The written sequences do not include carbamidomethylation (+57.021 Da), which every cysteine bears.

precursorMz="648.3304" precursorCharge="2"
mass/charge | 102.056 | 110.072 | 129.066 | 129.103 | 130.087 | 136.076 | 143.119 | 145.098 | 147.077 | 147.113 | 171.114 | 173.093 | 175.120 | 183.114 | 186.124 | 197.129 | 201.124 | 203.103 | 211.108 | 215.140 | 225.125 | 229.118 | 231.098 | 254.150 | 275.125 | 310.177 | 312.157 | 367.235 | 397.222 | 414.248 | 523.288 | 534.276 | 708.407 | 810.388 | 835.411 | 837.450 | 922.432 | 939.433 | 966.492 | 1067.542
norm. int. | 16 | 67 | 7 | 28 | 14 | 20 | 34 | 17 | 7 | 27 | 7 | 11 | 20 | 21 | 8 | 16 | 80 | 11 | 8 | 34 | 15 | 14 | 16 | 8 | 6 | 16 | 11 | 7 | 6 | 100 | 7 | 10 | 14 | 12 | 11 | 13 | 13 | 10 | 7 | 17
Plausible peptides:
1. EVTEEGKNVYK	0.99
Modifications: none
Monoisotopic mass: 1294.6405 Da
Explained intensity: 40%
From protein: C-type diheme-containing protein (KsCSTR_49500, Q1PVE1)
Protein's organism: Kuenenia stuttgartiensis
Stretches of unproven order: E1-V2, G6-K7, N8-V9
Ions assigned:
102.056: a1+
129.103: y1-H2O+
130.087: y1-NH3+
136.076: immonium Y
147.113: y1+
201.124: a2+
211.108: b2-H2O+
229.118: b2+
310.177: y2+
312.157: b3-H2O+
523.288: y4+
534.276: y9++
708.407: y6+
837.450: y7+
966.492: y8+
1067.542: y9+

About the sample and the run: Organisms in this study: Candidatus Kuenenia stuttgartensis and Candidatus Brocadia sapporoensis. Sample details: material: enrichment culture biomass. For digestion, trypsin was used. The mass spectrometer used was Q Exactive, with HCD as the fragmentation method.